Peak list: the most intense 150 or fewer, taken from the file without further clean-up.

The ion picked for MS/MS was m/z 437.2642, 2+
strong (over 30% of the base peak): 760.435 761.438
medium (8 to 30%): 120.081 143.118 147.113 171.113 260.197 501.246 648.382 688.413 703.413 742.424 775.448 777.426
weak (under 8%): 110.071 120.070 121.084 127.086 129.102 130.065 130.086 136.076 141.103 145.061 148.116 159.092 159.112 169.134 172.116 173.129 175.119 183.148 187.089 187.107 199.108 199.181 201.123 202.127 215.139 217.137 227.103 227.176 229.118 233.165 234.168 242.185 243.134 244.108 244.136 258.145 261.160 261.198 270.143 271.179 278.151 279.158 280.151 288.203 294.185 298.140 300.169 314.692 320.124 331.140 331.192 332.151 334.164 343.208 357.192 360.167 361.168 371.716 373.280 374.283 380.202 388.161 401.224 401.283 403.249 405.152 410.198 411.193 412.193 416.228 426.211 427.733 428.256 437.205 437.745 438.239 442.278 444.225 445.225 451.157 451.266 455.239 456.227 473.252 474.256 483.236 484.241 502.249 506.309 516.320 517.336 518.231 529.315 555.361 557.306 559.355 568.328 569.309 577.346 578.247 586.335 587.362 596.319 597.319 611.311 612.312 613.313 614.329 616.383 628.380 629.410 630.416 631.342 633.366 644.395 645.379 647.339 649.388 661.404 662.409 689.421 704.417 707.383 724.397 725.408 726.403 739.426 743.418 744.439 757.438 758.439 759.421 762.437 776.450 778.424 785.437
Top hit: IGSGWLIK
How sure: very high, 99%
Modifications: none | Chemical formula: C42H68N10O10 | Monoisotopic mass: 872.5120 Da | Precursor error: +2.1 ppm | Backbone bonds with an ion: 7 of 7 | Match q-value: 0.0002 | Specificity: one end was not made by the enzyme | Order taken from the database: none
Explained peaks: 760.435 -> y7 | 761.438 -> y7 isotope | 703.413 -> y6 | 171.113 -> b2 | 501.246 -> b5 | 147.113 -> y1 | 742.424 -> y7-H2O | 143.118 -> a2 | 260.197 -> y2 | 473.252 -> a5 | 704.417 -> y6 isotope | 331.140 -> int SGW | 373.280 -> y3 | 614.329 -> b6 | 129.102 -> y1-H2O | 388.161 -> int GSGW | 444.225 -> int SGWL | 159.092 -> Imm-W | 586.335 -> a6 | 130.086 -> y1-NH3 | 616.383 -> y5 | 596.319 -> b6-H2O | 762.437 -> y7 2nd isotope | 483.236 -> b5-H2O | 199.181 -> int LI-CO | 428.256 -> precursor-H2O 2+ | 357.192 -> int GWL | 502.249 -> b5 isotope | 559.355 -> y4 | 597.319 -> b6-H2O isotope | 474.256 -> a5 isotope | 258.145 -> b3 | 244.108 -> int GW | 227.176 -> int LI | 371.716 -> y7-H2O 2+ | 374.283 -> y3 isotope | 445.225 -> int SGWL isotope | 484.241 -> b5-H2O isotope | 242.185 -> y2-H2O | 261.198 -> y2 isotope | 148.116 -> y1 isotope | 300.169 -> int WL | 172.116 -> b2 isotope | 343.208 -> y6-H2O 2+ | 145.061 -> int GS

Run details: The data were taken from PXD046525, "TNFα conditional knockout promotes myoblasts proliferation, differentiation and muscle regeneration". The sample was taken from Mus musculus. Digestion was done with trypsin. Fragmentation: HCD; instrument: Orbitrap Exploris 480.